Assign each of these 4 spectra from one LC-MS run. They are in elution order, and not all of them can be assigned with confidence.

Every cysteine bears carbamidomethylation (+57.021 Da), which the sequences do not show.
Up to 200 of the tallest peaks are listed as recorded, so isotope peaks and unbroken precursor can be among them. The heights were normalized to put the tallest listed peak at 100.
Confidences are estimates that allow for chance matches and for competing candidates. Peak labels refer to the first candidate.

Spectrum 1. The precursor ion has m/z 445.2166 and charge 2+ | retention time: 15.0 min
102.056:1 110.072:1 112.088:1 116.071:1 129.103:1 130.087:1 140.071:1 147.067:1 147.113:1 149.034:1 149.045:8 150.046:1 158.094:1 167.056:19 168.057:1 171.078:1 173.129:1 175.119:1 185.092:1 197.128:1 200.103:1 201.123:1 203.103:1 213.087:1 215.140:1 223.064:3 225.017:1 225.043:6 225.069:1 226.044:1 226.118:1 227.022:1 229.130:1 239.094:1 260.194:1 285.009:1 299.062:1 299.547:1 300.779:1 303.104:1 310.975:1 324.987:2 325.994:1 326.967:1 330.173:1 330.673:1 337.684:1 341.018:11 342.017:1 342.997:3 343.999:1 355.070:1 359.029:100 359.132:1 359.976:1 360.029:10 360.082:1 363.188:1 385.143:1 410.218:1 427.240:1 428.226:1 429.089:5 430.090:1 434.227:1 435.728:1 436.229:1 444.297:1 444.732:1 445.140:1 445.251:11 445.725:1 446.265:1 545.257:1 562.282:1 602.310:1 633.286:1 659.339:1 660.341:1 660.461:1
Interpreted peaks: a1 = 102.06 | y1-18 = 129.10 | y1-17 = 130.09 | y1 = 147.11 | a2 = 203.10 | b2-18 = 213.09 | y6^2+ = 330.17 | y6^2+ 13C = 330.67 | y3 = 363.19 | y4 = 434.23 | y5-17 = 545.26 | y5 = 562.28 | y6 = 659.34 | y6 13C = 660.34
Interpretation: ETPQASEK (60%)
Observed mass: 888.419 Da

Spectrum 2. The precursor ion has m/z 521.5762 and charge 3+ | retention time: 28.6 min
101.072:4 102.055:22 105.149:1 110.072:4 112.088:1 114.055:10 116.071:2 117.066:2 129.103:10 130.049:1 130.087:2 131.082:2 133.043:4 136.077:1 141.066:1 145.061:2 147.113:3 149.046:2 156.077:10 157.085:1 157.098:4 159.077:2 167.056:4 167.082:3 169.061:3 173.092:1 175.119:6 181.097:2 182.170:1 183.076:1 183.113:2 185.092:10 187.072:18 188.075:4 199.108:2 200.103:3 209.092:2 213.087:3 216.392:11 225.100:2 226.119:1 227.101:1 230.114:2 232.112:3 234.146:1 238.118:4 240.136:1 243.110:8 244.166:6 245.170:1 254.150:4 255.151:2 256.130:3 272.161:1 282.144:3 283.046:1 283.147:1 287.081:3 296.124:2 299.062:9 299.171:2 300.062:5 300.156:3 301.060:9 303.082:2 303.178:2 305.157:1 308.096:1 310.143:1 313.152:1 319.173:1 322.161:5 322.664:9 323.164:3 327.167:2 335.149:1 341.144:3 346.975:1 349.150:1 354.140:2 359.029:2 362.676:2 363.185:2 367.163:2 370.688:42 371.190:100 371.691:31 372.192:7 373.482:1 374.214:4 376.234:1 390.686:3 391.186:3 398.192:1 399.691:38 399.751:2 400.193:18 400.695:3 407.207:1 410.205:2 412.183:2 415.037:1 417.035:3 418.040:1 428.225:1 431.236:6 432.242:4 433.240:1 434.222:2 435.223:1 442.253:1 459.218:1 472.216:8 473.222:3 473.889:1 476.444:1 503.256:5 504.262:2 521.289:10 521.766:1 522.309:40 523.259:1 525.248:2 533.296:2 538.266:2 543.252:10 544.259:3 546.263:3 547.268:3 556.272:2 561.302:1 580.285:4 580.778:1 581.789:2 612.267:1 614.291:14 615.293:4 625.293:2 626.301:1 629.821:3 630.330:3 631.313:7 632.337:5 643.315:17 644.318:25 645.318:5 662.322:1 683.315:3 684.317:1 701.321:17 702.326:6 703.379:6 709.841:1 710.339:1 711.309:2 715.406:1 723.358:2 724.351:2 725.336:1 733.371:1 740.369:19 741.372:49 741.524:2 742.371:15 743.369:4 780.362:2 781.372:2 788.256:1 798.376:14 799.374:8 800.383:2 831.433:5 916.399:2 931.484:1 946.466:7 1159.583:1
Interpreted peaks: immonium E = 102.06 | a2 = 117.07 | y1-18 = 129.10 | y1-17 = 130.09 | immonium C(cam) = 133.04 | b2 = 145.06 | y1 = 147.11 | y2 = 244.17 | y2 13C = 245.17 | b3-18 = 287.08 | y9^2+ = 523.26 | y10^2+ = 580.29 | y11^2+ = 629.82 | y12-17^2+ = 701.32 | y12^2+ = 709.84 | y12^2+ 13C = 710.34 | y6 = 715.41 | y8 = 931.48
Interpretation: GSCVNNSEEKDVPK (90%)
Modifications: only the fixed ones | Observed mass: 1561.707 Da | Order not fixed by the main ion series: G1-S2, S7-E8, E9-V12
Further peaks fit a co-eluting peptide: EGIPPDQQR, 2+, precursor 520.26. Ions: y1 = 175.12 | b2 = 187.07 | b3 = 300.16 | y2 = 303.18 | y3 = 431.24 | y4 = 546.26 | y5 = 643.32 | y6 = 740.37

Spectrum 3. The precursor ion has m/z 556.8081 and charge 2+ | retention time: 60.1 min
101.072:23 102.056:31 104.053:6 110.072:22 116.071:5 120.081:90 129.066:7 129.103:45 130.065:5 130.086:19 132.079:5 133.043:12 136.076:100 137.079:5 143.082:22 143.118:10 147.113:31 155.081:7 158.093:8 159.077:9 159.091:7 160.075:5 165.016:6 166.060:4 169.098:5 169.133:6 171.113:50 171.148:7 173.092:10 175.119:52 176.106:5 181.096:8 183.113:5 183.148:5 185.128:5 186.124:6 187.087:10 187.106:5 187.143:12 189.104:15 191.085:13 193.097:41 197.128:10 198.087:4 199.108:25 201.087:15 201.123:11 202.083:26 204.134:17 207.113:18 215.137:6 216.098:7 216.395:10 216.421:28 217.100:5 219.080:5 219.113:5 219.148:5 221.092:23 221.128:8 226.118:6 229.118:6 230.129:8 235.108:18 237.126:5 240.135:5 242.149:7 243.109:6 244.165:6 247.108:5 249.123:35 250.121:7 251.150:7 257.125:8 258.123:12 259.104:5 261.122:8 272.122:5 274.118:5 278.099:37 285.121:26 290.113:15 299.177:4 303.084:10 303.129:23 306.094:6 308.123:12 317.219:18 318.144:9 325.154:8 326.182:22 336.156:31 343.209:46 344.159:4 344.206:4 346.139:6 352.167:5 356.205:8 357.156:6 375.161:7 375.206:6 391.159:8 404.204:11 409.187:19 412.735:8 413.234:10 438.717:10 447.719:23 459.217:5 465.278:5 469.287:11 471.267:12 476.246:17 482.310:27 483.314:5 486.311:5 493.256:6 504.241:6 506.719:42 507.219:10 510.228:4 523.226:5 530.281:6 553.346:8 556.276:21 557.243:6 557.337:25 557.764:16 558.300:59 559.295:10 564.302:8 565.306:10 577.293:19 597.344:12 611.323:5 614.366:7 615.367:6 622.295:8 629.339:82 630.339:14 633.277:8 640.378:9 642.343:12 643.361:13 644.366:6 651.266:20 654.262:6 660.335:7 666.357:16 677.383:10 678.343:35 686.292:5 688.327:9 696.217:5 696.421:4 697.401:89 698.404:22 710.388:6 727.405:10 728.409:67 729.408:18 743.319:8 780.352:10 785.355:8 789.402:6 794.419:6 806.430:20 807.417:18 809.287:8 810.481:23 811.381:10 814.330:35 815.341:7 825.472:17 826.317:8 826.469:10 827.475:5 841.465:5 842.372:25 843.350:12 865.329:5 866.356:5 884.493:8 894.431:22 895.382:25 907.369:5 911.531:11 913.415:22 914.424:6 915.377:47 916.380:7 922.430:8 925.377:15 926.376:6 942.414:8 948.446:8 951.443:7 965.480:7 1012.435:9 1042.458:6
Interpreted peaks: y1-17 = 158.09 | y1 = 175.12 | b2 = 202.08 | b3-18 = 285.12 | b3 = 303.13 | y4-17 = 465.28 | y4 = 482.31 | y4 13C = 483.31 | y5 = 553.35 | y6 = 640.38 | y7 = 697.40 | y7 13C = 698.40 | y8 = 810.48 | y9 = 911.53
Interpretation: SNTIGSAPPLR (90%)
Modifications: none | Observed mass: 1111.602 Da | Order not fixed by the main ion series: S1-N2, P8-L10

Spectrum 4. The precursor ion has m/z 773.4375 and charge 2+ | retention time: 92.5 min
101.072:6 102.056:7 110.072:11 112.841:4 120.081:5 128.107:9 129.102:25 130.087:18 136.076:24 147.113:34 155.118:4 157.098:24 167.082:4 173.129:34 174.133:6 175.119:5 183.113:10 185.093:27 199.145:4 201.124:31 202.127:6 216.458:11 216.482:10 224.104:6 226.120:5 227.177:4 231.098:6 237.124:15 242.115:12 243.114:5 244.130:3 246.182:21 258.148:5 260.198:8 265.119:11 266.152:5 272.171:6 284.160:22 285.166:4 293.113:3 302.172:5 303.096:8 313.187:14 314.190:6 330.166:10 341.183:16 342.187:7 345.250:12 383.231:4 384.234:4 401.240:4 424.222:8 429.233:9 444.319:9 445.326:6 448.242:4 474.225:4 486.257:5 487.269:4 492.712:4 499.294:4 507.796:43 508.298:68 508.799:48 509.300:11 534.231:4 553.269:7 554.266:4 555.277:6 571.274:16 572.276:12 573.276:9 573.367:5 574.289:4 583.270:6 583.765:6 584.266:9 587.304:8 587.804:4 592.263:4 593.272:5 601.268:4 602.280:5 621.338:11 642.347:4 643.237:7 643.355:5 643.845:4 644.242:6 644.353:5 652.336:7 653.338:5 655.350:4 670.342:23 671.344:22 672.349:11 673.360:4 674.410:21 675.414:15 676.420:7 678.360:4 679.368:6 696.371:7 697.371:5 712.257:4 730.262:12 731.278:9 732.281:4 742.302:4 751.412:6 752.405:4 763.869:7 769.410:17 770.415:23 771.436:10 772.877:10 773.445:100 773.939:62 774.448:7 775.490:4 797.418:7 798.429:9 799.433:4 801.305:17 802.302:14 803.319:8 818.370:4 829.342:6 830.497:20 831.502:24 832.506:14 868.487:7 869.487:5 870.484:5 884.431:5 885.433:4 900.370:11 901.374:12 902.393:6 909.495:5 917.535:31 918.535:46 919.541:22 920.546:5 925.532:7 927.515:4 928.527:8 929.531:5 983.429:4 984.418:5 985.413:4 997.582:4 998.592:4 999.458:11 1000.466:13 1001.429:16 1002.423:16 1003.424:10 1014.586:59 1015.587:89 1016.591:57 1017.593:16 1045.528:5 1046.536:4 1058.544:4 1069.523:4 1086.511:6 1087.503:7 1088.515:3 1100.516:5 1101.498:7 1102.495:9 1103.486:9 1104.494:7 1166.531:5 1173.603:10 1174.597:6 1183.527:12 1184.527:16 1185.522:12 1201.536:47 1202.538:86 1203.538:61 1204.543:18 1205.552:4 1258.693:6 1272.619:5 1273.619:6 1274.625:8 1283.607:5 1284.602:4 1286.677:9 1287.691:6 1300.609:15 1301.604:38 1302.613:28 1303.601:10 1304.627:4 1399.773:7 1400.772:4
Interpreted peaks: immonium Q = 101.07 | immonium E = 102.06 | y1-18 = 129.10 | y1-17 = 130.09 | immonium Y = 136.08 | y1 = 147.11 | a2 = 237.12 | y2 = 260.20 | b2 = 265.12 | b10^2+ = 587.30 | b10^2+ 13C = 587.80 | b5 = 621.34 | b11^2+ = 643.85 | b7-18 = 797.42 | b7-17 = 798.43 | b7-17 13C = 799.43 | y8 = 925.53 | b9 = 1045.53 | b9 13C = 1046.54 | b10 = 1173.60 | b10 13C = 1174.60 | b11 = 1286.68 | b11 13C = 1287.69 | b12 = 1399.77 | b12 13C = 1400.77
Interpretation: TYLSRPPTEQLLK (90%)
Modifications: none | Observed mass: 1544.860 Da | Order not fixed by the main ion series: T1-Y2, L3-R5, P6-E9
Further peaks fit a co-eluting peptide: VTTVASHTSDSDVPSGVTEVVVK, 3+, precursor 772.07. Ions: b2 = 201.12 | y2 = 246.18 | b3 = 302.17 | y3 = 345.25 | b4 = 401.24 | y4 = 444.32 | y6 = 674.41 | b7 = 696.37 | y8 = 830.50 | y9 = 917.54 | y10 = 1014.59 | b11 = 1086.51 | b12 = 1201.54 | b13 = 1300.61

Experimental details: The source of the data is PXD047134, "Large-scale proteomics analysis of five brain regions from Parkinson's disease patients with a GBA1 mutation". Source organism: Homo sapiens. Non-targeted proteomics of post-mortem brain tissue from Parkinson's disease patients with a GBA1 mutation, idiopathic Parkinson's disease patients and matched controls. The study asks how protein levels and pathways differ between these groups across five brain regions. Recorded for this sample: material: brain tissue; clinical group: idiopathic Parkinson's disease. The peptides come from proteins digested with trypsin. MS instrument: Q Exactive HF | fragmentation: HCD.